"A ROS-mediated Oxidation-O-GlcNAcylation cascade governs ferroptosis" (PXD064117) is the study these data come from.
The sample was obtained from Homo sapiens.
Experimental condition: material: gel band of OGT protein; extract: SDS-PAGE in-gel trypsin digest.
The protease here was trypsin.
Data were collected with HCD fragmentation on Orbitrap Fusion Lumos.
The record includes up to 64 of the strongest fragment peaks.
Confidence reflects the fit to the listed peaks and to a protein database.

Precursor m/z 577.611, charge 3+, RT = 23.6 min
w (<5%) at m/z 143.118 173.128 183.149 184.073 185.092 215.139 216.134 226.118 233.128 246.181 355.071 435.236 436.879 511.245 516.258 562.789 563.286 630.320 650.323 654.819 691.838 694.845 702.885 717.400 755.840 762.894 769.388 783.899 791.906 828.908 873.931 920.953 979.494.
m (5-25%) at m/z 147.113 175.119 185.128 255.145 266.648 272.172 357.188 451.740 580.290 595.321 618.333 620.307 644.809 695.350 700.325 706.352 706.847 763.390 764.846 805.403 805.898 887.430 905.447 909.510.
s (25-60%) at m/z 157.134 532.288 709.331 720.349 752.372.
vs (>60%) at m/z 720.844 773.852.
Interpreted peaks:
157.134 a2
175.119 y1
185.128 b2
357.188 EAR internal
451.740 y7 2+
516.258 y8 2+
580.290 y9 2+
644.809 y10 2+
709.331 y11 2+
764.846 y12-H2O 2+
773.852 y12 2+
Possible peptides:
1. ALEEEQEAREELER (prob. 99%)
Molecular formula: C70H115N21O30 | Theoretical neutral mass: 1729.8119 Da | Share of listed intensity explained: 36% | Backbone bonds with an ion: 7 of 13 | Source protein: Myosin-14 (MYH14, Q7Z406) | Protein positions: 1508-1521 | Organism: Homo sapiens | Neutral mass: 1729.811 Da | Residues the ladder does not order: A1-L2, A8-E13